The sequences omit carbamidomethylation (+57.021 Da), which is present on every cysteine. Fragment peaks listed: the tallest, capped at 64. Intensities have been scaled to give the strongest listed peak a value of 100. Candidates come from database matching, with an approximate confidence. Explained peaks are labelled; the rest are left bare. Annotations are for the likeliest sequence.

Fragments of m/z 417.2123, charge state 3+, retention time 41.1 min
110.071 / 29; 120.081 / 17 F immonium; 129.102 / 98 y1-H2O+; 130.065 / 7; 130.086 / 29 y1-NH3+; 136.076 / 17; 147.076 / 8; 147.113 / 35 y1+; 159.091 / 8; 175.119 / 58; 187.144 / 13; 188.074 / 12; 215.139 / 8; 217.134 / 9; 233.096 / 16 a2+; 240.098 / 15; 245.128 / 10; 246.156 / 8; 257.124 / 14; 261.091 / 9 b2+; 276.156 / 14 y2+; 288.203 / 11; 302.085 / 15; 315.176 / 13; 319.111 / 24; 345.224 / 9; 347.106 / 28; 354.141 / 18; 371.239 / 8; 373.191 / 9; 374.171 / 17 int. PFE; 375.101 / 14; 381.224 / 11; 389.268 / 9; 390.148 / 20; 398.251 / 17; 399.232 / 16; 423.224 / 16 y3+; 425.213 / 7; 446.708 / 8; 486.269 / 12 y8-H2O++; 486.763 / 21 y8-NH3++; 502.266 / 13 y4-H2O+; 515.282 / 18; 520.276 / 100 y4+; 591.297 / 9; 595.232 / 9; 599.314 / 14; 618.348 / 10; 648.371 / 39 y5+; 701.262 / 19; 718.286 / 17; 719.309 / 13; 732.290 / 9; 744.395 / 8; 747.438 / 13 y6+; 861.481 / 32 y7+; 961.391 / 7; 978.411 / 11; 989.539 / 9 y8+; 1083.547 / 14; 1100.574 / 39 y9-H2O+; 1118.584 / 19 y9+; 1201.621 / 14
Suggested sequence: MEQNVKPFEK, probability 99%
Modified residues: none
Elemental formula: C55H88N14O17S
Bond coverage: 9 of 9
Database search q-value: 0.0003
Neutral mass: 1248.615 Da
Residues whose order the peaks leave open: none

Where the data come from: Digestion was done with trypsin. Which instrument? Orbitrap Exploris 480.